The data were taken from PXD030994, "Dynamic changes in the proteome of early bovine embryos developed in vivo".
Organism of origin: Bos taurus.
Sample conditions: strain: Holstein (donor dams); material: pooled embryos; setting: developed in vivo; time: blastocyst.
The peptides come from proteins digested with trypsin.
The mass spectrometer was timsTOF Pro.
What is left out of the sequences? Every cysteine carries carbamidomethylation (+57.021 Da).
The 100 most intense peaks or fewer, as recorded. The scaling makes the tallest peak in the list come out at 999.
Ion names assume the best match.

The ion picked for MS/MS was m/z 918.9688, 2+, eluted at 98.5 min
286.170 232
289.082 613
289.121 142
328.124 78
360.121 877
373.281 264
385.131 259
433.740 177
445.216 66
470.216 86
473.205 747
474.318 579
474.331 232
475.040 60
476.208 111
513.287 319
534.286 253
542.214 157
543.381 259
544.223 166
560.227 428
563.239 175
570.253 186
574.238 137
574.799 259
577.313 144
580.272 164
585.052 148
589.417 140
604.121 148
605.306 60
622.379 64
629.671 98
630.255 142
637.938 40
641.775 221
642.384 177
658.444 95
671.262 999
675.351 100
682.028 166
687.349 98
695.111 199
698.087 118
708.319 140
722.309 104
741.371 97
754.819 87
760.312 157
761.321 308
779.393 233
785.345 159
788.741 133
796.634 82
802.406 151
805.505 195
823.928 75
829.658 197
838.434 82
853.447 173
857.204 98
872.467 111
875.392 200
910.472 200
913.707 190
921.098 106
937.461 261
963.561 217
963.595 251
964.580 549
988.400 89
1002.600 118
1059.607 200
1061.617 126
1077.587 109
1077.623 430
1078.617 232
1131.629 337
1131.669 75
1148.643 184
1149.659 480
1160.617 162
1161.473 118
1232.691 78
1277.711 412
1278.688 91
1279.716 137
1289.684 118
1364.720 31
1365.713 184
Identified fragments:
373.281  y_3
474.331  y_4
658.444  y_6
805.505  y_7
963.595  y_9
1077.623  y_10
1148.643  y_11
1277.711  y_12
1364.720  y_13
289.082  b_2
360.121  b_3
473.205  b_4
560.227  b_5
760.312  b_7
1059.607  y_10-18
1131.629  y_11-17
823.928  y_16-17^2
542.214  b_5-18
671.262  b_6-18
1161.473  b_11-18
910.472  prec-17^2
1078.617  y_10 M+1
Candidate peptides: {"[Acetyl]-MDALSEANGTFALTLLK": 0.99}
Mods: acetylation on the N-terminus
Molecular formula: C81H133N19O27S
Precursor error: -5.9 ppm
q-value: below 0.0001
Measured neutral mass: 1835.923 Da
Stretches of unproven order: M1-D2, G9-T10, A12-L13, L15-K17